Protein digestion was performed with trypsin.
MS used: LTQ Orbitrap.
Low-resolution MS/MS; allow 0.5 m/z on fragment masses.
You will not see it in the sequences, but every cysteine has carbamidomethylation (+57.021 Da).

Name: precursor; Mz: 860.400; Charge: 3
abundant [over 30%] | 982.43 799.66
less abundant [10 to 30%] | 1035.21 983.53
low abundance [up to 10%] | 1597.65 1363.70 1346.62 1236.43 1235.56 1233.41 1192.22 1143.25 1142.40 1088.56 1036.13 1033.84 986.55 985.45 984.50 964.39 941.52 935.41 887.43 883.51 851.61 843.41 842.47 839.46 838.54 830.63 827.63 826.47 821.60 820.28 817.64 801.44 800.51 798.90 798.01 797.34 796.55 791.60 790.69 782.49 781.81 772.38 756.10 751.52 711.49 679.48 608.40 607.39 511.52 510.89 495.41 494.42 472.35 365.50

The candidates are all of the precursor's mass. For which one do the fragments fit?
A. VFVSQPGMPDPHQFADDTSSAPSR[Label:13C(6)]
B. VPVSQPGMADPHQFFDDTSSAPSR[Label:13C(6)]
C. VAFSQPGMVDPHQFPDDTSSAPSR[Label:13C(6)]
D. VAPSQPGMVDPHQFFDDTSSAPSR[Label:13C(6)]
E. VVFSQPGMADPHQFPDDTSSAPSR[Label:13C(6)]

B; VPVSQPGMADPHQFFDDTSSAPSR[Label:13C(6)]. b and y ions matched to peaks: 7 for A, 20 for B, 7 for C, 14 for D and 7 for E.

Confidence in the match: 99%
Fragment annotation: 511.52 b5, 711.49 y7, 799.66 y14²⁺, 826.47 y8, 982.43 b10, 983.53 b10 isotope, 1035.21 y19²⁺, 1088.56 y10, 1192.22 y22²⁺, 1235.56 y11, 1236.43 y11 isotope, 1363.70 y12